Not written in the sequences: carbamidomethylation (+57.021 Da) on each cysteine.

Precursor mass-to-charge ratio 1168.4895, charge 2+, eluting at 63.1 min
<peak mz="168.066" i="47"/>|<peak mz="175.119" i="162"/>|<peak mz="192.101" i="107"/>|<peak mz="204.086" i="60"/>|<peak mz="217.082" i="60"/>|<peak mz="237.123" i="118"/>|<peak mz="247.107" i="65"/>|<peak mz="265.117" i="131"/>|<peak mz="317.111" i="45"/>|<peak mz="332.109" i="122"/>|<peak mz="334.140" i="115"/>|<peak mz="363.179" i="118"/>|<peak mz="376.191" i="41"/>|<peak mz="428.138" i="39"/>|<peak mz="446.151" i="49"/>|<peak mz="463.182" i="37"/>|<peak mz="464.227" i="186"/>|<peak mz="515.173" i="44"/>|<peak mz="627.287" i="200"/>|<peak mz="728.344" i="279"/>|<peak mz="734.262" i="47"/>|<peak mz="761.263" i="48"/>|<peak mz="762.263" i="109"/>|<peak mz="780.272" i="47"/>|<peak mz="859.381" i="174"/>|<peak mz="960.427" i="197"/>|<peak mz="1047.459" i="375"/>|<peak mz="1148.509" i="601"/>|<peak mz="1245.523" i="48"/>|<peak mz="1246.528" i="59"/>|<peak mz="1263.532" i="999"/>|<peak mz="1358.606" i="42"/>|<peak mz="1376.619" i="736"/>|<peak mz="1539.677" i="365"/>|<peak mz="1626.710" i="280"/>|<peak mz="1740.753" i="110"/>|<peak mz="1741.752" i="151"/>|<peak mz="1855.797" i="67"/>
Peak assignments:
- 1263.532: y11
- 1376.619: y12
- 1148.509: y10
- 1047.459: y9
- 1539.677: y13
- 1626.710: y14
- 728.344: y6
- 627.287: y5
- 960.427: y8
- 464.227: y4
- 859.381: y7
- 175.119: y1
- 1741.752: y15 13C
- 265.117: b2
- 332.109: internal SED
- 363.179: y3
- 237.123: a2
- 334.140: b3-H2O
- 1740.753: y15
- 1855.797: y16
- 247.107: b2-H2O
- 217.082: internal SE
- 1246.528: y11-H2O 13C
- 446.151: internal SEDN
- 1245.523: y11-H2O
- 780.272: b7-NH3
- 317.111: internal DNS
- 1358.606: y12-H2O
- 463.182: b4-H2O
Best candidate: YTSEDNSYIDTSTMTYTGMR (confidence 99%)
Formula: C97H146N24O39S2; Error: +1.0 ppm; Intensity explained: 92%; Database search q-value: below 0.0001; Species: Dreissena polymorpha; Neutral mass: 2334.964 Da; Order not fixed by the main ion series: Y1-T2, S3-E4, G18-M19

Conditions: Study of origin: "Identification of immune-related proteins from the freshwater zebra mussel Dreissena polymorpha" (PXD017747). Organism: Dreissena polymorpha. Protein cleavage by trypsin. Instrument: Q Exactive HF.